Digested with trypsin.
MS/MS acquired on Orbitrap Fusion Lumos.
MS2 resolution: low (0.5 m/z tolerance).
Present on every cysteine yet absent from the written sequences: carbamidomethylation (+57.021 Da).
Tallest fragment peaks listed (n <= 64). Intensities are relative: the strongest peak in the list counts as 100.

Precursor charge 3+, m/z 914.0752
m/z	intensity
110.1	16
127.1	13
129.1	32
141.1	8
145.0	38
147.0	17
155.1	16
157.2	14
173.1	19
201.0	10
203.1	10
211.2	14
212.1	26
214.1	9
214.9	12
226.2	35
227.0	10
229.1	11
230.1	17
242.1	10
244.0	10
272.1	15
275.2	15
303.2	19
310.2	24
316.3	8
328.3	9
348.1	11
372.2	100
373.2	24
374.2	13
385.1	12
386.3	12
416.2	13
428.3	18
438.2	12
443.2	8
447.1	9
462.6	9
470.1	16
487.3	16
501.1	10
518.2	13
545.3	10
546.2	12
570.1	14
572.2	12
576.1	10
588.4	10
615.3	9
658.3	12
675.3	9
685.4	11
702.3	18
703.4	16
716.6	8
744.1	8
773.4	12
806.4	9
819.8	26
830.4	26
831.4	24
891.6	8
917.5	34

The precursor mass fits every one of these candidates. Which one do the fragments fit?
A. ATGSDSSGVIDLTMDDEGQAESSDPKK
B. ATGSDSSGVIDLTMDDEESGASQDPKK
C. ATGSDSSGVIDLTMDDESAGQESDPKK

B, i.e. ATGSDSSGVIDLTMDDEESGASQDPKK. Matched b and y ions by option: 10 for A, 16 for B and 12 for C.

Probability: 0.99
Peak annotations: 129.1 [y1-H2O], 145.0 [a2], 147.0 [y1], 155.1 [b2-H2O], 173.1 [b2], 230.1 [b3], 275.2 [y2], 372.2 [y3], 373.2 [y3 isotope], 487.3 [y4], 615.3 [y5], 685.4 [y6-NH3], 702.3 [y6], 773.4 [y7], 830.4 [y8], 917.5 [y9]